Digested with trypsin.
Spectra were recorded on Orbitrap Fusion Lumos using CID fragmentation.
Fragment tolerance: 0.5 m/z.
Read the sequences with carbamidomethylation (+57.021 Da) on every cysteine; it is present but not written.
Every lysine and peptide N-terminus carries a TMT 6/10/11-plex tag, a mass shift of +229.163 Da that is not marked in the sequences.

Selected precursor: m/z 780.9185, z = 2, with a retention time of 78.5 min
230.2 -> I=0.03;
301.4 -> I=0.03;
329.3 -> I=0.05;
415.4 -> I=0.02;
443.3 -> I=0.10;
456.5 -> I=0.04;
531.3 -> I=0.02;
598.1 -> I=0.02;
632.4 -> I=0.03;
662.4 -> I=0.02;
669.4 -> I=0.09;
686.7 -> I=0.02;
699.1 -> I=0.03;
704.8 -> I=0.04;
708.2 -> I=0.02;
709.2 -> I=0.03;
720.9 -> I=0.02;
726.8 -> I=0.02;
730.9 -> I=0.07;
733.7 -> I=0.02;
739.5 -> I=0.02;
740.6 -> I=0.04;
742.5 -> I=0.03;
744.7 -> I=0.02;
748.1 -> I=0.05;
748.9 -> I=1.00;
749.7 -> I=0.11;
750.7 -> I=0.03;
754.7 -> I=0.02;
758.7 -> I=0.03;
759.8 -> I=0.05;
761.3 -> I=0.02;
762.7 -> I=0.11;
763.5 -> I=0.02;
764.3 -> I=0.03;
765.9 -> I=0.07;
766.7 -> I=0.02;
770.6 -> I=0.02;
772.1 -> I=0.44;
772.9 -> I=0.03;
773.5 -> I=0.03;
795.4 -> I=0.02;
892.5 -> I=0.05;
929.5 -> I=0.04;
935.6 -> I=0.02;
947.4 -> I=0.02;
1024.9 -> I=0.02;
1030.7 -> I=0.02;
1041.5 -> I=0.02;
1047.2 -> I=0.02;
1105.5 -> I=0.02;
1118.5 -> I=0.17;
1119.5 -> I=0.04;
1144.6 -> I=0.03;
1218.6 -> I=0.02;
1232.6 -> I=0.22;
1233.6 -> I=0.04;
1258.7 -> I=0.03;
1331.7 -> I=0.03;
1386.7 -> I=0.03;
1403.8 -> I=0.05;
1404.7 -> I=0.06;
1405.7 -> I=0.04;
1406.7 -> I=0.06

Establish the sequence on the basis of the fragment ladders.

Neutral mass 1559.822 Da (precursor m/z 780.9185, 2+).

Start at 19.018 (water plus a proton) and follow the y series from the C-terminus:
y ion 531.3: +512.3 = residues left unassigned
y ion 632.4: +101.1 = T
y ion 892.5: +260.1 = maybe E + M, or F + L/I, or L/I + M(+15.99), or P + Y; order not shown
y ion 1118.5: +226.0 = maybe E + P, or L/I + L/I; order not shown
y ion 1232.6: +114.1 = N
Gap from the last y ion to MH+: 328.2 = V with the terminal +229.16

Stepping through the b ions from the N-terminus, beginning from a proton (1.007):
b1 329.3: +328.3 = V with the terminal +229.16
b2 443.3: +114.0 = N
b4 669.4: +226.1 = maybe E + P, or L/I + L/I; order not shown
b6 929.5: +260.1 = maybe E + M, or F + L/I, or L/I + M(+15.99), or P + Y; order not shown
b8 1144.6: +215.1 = maybe N + T, or Q + S; order not shown
b9 1258.7: +114.1 = N
b10 1386.7: +128.0 = Q
Gap between the last b ion and the whole peptide (MH+, less water): 156.1 = R

Given the precursor mass, the b ion at 1144.6 and the y ion at 531.3 break bonds that are 114.1 apart: N

These singly charged ions give only part of the sequence: VN<gap 226.1><gap 260.1>TNNQR.

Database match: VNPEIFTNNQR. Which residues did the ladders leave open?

Gap 226.1 -> PE (226.095)
Gap 260.1 -> IF (260.152)
Its calculated mass is 1559.826 Da, and the precursor gives 1559.822.

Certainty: high
Identified fragments: a1 at 301.4, b1 at 329.3, a2 at 415.4, b2 at 443.3, y4 at 531.3, y5 at 632.4, b4 at 669.4, y6-H2O at 761.3, p-H2O²⁺ at 772.1, y7 at 892.5, b6 at 929.5, y9 at 1118.5, y9+i at 1119.5, b8 at 1144.6, y10 at 1232.6, y10+i at 1233.6, b9 at 1258.7, b10 at 1386.7